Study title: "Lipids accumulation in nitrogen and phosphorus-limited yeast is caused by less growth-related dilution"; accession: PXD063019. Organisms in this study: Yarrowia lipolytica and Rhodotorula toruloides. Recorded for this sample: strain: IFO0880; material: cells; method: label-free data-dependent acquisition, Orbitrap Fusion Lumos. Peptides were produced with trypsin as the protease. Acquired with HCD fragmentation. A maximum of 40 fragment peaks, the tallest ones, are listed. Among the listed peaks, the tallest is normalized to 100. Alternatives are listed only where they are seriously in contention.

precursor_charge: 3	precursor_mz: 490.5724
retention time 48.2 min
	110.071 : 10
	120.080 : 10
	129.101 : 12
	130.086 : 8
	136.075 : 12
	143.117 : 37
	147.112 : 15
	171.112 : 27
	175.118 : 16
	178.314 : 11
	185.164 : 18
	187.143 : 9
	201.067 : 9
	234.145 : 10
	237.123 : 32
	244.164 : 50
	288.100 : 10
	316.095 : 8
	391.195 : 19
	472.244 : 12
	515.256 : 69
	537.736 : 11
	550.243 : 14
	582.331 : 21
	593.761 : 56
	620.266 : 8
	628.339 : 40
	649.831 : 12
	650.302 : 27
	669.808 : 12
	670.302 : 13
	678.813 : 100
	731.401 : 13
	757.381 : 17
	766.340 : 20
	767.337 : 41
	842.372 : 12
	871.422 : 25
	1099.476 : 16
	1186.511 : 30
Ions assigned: 110.07 (imm(H)); 129.10 (y1-H2O); 130.09 (y1-NH3); 143.12 (a2); 147.11 (y1); 171.11 (b2); 234.15 (y2); 288.10 (int SC(+125.05)-CO); 316.10 (int SC(+125.05)); 515.26 (y5); 550.24 (y9²⁺); 593.76 (y10²⁺); 628.34 (y6); 650.30 (y11²⁺); 669.81 (y12-H2O²⁺); 670.30 (y12-NH3²⁺); 678.81 (y12²⁺); 757.38 (y7); 842.37 (b7); 871.42 (y8); 1099.48 (y9); 1186.51 (y10)
Leading candidate: IGLSC(+125.05)NELGSHSK
Conf.: 99%
Modifications: N-ethylmaleimide on C5; Molecular formula: C61H100N18O22S; Theoretical neutral mass: 1468.6980 Da; Error: -1.8 ppm; Explained intensity: 64%; Cleavages seen: 10 of 12; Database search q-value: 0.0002; Observed mass: 1468.695 Da; Peptide ends: one end was not made by the enzyme; Order taken from the database: G9-H11